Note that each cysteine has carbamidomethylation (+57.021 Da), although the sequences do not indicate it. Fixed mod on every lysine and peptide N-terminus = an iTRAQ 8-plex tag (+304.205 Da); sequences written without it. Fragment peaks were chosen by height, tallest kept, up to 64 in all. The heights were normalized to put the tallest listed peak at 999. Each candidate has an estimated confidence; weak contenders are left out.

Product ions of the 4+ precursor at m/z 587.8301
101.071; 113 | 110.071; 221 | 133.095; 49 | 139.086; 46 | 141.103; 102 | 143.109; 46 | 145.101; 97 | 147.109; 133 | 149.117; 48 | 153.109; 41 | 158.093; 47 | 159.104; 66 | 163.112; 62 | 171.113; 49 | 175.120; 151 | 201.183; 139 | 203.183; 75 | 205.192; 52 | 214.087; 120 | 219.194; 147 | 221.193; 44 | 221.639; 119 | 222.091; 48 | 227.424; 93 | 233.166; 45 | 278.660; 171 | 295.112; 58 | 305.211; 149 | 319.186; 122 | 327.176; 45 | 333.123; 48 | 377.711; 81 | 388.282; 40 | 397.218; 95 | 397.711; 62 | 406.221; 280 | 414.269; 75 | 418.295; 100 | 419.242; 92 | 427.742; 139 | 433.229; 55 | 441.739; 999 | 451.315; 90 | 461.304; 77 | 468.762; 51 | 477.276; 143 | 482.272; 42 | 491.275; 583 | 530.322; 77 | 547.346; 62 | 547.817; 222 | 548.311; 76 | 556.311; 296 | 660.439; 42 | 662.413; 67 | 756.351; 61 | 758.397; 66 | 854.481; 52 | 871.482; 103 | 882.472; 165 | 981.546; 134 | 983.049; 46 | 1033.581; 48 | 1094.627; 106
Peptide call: HNPTGAVLFM[Oxidation]GQINKP
Conf.: very strong, 99%
Modifications: oxidation on M10 | Molecular formula: C91[13C]14H170N28[15N]2O28S | Theoretical neutral mass: 2347.2932 Da | Precursor error: -0.8 ppm | Intensity explained: 57% | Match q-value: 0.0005 | Measured neutral mass: 2347.291 Da
Fragment assignments: 101.071 immonium Q | 110.071 immonium H | 171.113 int(AV) | 221.639 b1^2+ | 278.660 b2^2+ | 295.112 int(FM[Oxidation]) | 305.211 whole tag | 333.123 int(M[Oxidation]GQ) | 377.711 b4^2+ | 397.218 b5-H2O^2+ | 397.711 b5-NH3^2+ | 406.221 b5^2+ | 433.229 b6-NH3^2+ | 441.739 b6^2+ | 482.272 b7-H2O^2+ | 491.275 b7^2+ | 547.346 int(NK) | 547.817 b8^2+ | 556.311 b2 | 662.413 y3 | 854.481 a6 | 882.472 b6 | 981.546 b7 | 1094.627 b8

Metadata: Species: Capra hircus. Sample conditions: strain: Anhui white goat; material: ovary; itraq mix: prepubertal and pubertal ovaries. Proteins were proteolysed with trypsin. What were the spectra measured on? Q Exactive HF.